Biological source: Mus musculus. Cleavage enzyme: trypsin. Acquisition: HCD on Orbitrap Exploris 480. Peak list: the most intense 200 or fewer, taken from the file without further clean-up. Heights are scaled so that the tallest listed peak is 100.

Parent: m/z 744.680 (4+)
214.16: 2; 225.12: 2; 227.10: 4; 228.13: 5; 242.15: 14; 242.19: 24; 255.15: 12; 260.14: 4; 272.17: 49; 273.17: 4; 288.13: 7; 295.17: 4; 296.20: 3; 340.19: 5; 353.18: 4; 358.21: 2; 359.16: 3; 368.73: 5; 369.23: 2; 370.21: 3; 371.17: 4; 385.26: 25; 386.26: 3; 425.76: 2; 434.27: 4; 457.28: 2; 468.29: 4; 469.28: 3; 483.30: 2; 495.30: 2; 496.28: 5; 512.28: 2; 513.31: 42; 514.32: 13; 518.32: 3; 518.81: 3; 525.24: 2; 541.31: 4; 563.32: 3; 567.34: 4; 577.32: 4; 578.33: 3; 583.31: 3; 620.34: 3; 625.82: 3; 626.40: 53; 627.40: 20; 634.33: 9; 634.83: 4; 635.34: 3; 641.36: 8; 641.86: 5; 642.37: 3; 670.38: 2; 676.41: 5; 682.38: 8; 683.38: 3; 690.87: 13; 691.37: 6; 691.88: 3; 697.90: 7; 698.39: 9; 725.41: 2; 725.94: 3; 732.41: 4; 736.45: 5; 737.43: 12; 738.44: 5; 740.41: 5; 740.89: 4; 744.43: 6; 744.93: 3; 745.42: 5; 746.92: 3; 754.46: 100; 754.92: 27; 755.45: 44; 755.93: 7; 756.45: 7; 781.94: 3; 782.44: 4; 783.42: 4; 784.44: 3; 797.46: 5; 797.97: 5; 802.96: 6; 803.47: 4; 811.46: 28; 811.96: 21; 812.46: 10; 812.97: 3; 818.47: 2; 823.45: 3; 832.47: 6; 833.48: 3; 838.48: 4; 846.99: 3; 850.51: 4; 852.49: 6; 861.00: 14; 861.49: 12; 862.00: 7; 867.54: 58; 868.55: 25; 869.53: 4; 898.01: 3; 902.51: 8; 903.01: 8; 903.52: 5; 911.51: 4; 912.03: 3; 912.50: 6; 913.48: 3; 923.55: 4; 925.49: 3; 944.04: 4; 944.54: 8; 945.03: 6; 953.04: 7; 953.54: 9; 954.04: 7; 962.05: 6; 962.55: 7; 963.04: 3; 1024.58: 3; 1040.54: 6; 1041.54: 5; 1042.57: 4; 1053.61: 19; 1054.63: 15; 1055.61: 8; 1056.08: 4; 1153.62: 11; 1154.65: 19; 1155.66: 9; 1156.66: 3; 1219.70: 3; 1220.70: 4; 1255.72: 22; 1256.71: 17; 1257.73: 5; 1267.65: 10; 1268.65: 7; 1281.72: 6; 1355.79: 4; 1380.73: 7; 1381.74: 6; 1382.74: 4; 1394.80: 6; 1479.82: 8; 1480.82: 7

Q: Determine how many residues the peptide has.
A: 25 residues.

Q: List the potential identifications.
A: LKPEIKDVTEQLNLVTTWLQLQIPR (prob. 99%)

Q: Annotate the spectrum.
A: 214.16 = int(QL-28) | 227.10 = int(PE) | 228.13 = int(LN) | 242.15 = int(QL) | 242.19 = b2 | 255.15 = y2-17 | 260.14 = int(TW-28) | 272.17 = y2 | 273.17 = y2 13C | 288.13 = int(TW) | 340.19 = int(PEI) | 359.16 = int(TEQ) | 370.21 = int(QLQ) | 385.26 = y3 | 386.26 = y3 13C | 425.76 = y7-17^2 | 434.27 = y7^2 | 468.29 = b4 | 469.28 = int(QLNL) | 495.30 = y4-18 | 496.28 = y4-17 | 513.31 = y4 | 514.32 = y4 13C | 541.31 = b14^3 | 577.32 = b10^2 | 583.31 = int(PEIKD) | 626.40 = y5 | 627.40 = y5 13C | 641.36 = b11^2 | 641.86 = b11^2 13C | 642.37 = b11^2 13C2 | 682.38 = int(PEIKDV) | 683.38 = int(PEIKDV) 13C | 697.90 = b12^2 | 737.43 = y6-17 | 740.41 = precursor-17^4 | 754.46 = y6 | 754.92 = b13^2 | 802.96 = b14-17^2 | 803.47 = b14-17^2 13C | 811.46 = b14^2 | 811.96 = b14^2 13C | 812.46 = b14^2 13C2 | 850.51 = y7-17 | 852.49 = b15-17^2 | 861.00 = b15^2 | 867.54 = y7 | 868.55 = y7 13C | 902.51 = b16-18^2 | 903.01 = b16-18^2 13C | 903.52 = b16-18^2 13C2 | 911.51 = b16^2 | 912.03 = y15^2 | 923.55 = b8 | 953.04 = b17-18^2 | 953.54 = b17-18^2 13C | 954.04 = b17-18^2 13C2 | 962.05 = b17^2 | 962.55 = b17^2 13C | 963.04 = b17^2 13C2 | 1053.61 = y8 | 1154.65 = y9 | 1155.66 = y9 13C | 1156.66 = y9 13C2 | 1255.72 = y10 | 1281.72 = b11 | 1394.80 = b12